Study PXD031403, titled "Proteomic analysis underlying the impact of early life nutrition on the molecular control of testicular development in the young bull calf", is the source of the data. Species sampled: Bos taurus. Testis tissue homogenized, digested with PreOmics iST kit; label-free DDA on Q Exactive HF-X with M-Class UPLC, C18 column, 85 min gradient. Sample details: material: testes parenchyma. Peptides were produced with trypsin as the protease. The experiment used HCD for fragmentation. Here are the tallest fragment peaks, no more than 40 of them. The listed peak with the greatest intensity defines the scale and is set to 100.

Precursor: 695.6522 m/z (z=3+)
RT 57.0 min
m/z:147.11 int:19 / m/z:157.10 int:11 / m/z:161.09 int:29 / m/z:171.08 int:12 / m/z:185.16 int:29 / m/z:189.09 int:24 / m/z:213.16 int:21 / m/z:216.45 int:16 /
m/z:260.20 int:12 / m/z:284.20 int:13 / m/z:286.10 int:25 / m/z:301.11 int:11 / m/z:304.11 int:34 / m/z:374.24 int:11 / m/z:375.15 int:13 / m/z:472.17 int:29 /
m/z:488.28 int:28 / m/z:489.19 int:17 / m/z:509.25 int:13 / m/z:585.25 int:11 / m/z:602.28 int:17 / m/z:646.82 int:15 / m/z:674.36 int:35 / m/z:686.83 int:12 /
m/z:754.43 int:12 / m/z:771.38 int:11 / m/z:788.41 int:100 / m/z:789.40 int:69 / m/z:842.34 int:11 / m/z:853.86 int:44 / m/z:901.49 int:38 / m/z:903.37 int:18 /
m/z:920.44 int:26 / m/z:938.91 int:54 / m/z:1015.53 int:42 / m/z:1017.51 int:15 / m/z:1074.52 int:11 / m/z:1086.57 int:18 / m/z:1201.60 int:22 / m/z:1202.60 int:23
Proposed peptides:
* SPDWLM(+15.99)HQGPPDTAEM(+15.99)IK (0.90)
Formula: C90H137N23O30S2 | Calculated monoisotopic mass: 2083.9343 Da | Explained intensity: 10% | Bond coverage: 5 of 17 | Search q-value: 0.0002 | Source protein: Alpha-ketoglutarate dehydrogenase component 4 (KGD4, P82908) | Precursor neutral mass: 2083.935 Da
Fragment annotation:
| m/z | ion |
|---|---|
| 147.11 | y1 |
| 157.10 | a2 |
| 260.20 | y2 |
| 509.25 | y9++ |
| 920.44 | y8 |
| 1074.52 | y10 |
Apparently also in the isolation window: TSDANINWNNLK, charge 2, m/z 695.34; its peaks: b2 189.09, b3 304.11, y3 374.24, b4 375.15, y4 488.28, b5 489.19, b6 602.28, y5 674.36, y6 788.41, y7 901.49, y8 1015.53, y9 1086.57, y10 1201.60